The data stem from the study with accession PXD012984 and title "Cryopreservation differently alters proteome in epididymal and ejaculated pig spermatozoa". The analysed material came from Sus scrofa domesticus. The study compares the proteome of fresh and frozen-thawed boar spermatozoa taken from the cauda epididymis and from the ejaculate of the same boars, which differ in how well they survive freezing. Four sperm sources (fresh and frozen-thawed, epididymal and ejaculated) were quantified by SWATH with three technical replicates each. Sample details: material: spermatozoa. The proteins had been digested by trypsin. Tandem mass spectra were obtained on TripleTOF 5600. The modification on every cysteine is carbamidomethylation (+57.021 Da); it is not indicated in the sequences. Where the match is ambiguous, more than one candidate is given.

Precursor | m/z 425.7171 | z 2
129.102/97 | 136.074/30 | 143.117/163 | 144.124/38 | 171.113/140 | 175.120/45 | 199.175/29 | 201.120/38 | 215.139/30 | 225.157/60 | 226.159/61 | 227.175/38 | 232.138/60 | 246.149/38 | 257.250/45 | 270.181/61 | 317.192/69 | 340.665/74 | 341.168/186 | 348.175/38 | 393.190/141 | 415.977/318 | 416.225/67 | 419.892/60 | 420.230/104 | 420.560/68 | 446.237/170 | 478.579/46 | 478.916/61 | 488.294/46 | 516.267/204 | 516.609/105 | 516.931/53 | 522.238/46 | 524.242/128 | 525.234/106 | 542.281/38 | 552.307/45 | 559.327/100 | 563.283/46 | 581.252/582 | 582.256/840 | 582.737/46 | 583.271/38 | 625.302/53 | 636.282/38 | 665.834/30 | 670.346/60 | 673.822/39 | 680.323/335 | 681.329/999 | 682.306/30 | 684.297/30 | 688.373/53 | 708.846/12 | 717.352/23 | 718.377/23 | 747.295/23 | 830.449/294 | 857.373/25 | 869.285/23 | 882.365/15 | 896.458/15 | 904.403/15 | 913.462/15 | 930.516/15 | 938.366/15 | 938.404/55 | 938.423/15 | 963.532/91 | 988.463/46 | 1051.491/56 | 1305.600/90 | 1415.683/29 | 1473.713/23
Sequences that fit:
1. GIVGMMSR [confident, 98%]
Mods: none; Formula: C34H63N11O10S2; Calculated mass: 849.4201 Da; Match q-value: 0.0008; Observed mass: 849.420 Da
Assignments:
y1: 175.120
y3: 393.190
y4: 524.242
y5: 581.252
y6: 680.323
y6^2: 340.665
b2: 171.113
b3: 270.181
a2: 143.117